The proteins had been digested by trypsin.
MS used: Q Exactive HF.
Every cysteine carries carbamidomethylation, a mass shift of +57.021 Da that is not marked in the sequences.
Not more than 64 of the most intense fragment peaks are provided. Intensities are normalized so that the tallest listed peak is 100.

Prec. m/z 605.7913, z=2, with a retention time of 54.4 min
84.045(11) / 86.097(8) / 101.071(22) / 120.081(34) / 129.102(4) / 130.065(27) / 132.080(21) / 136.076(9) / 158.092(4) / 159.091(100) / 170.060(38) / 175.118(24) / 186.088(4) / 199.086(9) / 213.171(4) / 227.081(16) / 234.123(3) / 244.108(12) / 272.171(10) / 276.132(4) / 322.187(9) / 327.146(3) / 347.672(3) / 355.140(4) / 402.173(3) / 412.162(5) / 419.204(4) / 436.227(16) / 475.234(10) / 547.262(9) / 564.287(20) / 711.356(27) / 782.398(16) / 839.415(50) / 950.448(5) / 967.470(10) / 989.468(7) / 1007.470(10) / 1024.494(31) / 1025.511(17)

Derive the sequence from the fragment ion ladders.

Neutral mass 1209.568 Da (precursor m/z 605.7913, 2+).

y series, read from the C-terminus, beginning at water plus a proton (19.018):
y1 175.118: +156.100 = R
y2 322.187: +147.069 = F
y3 436.227: +114.040 = N
y4 564.287: +128.060 = Q
y5 711.356: +147.069 = F
y6 782.398: +71.042 = A
y7 839.415: +57.017 = G
y8 967.470: +128.055 = Q
y9 1024.494: +57.024 = G
MH+ - last y ion: 186.08 = W

WGQGAFQNFR is the matched peptide, and its calculated mass is 1209.568 Da.

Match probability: 99%
Peak labels: 159.091 = immonium W; 839.415 = y7; 120.081 = immonium F; 1024.494 = y9; 711.356 = y5; 175.118 = y1; 101.071 = immonium Q; 564.287 = y4; 782.398 = y6; 436.227 = y3; 244.108 = b2; 84.045 = immonium Q-17; 1007.470 = y9-17; 967.470 = y8; 322.187 = y2; 547.262 = y4-17; 412.162 = b4-17; 950.448 = y8-17; 419.204 = y3-17; 276.132 = internal FQ; 186.088 = internal GQ; 355.140 = b3-17; 158.092 = y1-17; 347.672 = y5-17(2+)